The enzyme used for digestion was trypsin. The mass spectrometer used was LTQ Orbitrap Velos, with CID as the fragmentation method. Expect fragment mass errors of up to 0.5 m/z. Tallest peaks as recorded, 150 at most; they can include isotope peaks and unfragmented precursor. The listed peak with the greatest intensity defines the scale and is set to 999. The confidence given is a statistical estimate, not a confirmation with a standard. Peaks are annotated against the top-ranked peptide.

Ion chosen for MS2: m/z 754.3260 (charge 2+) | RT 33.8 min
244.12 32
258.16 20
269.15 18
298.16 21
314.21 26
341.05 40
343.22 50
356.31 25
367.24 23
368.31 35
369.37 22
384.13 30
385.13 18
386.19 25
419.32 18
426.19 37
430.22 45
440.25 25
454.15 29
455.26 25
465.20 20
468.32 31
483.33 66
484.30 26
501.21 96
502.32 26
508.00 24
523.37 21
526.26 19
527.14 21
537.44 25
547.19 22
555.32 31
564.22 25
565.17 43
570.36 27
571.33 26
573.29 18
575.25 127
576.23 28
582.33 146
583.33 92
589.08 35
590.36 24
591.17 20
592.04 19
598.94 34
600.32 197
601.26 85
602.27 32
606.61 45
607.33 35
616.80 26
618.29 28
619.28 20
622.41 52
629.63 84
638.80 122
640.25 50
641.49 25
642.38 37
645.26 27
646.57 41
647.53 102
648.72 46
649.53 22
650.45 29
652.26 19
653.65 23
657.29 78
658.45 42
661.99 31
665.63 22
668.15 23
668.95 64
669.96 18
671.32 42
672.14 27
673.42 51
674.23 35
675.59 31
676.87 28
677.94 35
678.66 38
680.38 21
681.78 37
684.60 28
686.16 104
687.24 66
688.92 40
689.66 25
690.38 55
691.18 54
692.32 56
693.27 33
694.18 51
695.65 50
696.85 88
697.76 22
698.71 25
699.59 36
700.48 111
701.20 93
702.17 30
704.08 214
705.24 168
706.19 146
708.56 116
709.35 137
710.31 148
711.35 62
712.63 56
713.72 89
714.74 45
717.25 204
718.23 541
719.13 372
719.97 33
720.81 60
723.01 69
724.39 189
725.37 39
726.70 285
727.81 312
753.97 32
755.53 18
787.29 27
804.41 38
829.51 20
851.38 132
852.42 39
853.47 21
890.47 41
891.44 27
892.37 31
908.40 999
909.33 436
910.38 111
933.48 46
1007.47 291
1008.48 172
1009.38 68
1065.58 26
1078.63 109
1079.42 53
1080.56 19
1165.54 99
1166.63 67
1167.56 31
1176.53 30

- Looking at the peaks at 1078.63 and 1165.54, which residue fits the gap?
  The spacing comes out at 86.91. That corresponds to serine (S), residue mass 87.03.

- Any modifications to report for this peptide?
  Yes, list phosphorylation on Y10.

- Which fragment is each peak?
  y4 575.25 | y6 851.38 | y7 908.40 | y8 1007.47 | y9 1078.63 | y10 1165.54 | y11^2 647.53 | b3 343.22 | b4 430.22 | b5 501.21 | b6 600.32 | b7 657.29 | b8 804.41 | b9 933.48 | b10 1176.53 | y3-18 314.21 | b5-18 483.33 | b6-18 582.33 | b5 13C 502.32 | y4 13C 576.23 | b6 13C 601.26 | b7 13C 658.45 | y6 13C 852.42 | y7 13C 909.33 | y8 13C 1008.48 | y10 13C 1166.63

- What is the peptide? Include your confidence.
  VDQSAVGFEY(ph)QGK
Match confidence: 0.99

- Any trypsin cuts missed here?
  No missed cleavages.

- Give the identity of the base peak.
  m/z 908.40 corresponds to y7, i.e. the last 7 residues (GFEYQGK), charge 1+.

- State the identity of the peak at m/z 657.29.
  Identity of m/z 657.29: b7 - the first 7 residues (VDQSAVG), charge 1+.

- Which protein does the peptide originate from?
  Src substrate cortactin (CTTN, Q14247), residues 132 to 144.